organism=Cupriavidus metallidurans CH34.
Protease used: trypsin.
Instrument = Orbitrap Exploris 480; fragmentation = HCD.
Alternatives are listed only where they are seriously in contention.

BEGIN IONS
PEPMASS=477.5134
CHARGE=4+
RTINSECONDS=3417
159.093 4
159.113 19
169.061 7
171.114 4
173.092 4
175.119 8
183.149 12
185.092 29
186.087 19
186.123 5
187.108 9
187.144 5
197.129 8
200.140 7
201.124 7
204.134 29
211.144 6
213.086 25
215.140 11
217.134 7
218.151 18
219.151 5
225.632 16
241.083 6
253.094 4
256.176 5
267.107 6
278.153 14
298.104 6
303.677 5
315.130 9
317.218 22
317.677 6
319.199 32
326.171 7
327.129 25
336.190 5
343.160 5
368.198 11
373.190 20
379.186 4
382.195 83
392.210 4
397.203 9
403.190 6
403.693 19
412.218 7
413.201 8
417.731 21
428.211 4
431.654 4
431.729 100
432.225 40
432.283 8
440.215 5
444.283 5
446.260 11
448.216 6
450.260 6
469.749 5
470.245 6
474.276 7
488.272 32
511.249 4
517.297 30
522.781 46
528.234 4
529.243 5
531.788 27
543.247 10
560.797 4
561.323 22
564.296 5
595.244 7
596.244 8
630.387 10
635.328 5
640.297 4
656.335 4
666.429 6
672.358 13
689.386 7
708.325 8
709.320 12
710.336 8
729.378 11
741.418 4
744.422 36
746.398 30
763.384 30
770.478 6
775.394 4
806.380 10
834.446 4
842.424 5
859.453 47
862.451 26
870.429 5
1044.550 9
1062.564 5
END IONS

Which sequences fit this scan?
VRH(cam)PSEVLSVGQEITAK
Match probability: 85%
Lower-ranked matches: something unlisted (confidence 15%)

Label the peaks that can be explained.
- b7^2, 431.729
- b6^2, 382.195
- b9-H2O^2, 522.781
- b8^2, 488.272
- y3, 319.199
- b6, 763.384
- y7, 746.398
- PS internal, 185.092
- b9^2, 531.788
- b7, 862.451
- y5, 561.323
- b6-H2O^2, 373.190
- SV-CO internal, 159.113
- GQ internal, 186.087
- y2, 218.151
- b3^2, 225.632
- y6-NH3, 672.358
- IT internal, 215.140
- y7-NH3, 729.378
- b9-H2O, 1044.550
- SV internal, 187.108
- GQE internal, 315.130
- y4, 432.283
- PSEV internal, 413.201
- IT-H2O internal, 197.129
- y2-NH3, 201.124
- y6, 689.386
- y2-H2O, 200.140
- b5^2, 317.677
- b3, 450.260
- IT-CO internal, 187.144
- b2, 256.176
- b9, 1062.564
- y6-H2O^2, 336.190
- TA internal, 173.092
- GQEI internal, 428.211

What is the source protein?
30S ribosomal protein S1 (rpsA, Q1LQG8), residues 233 to 249.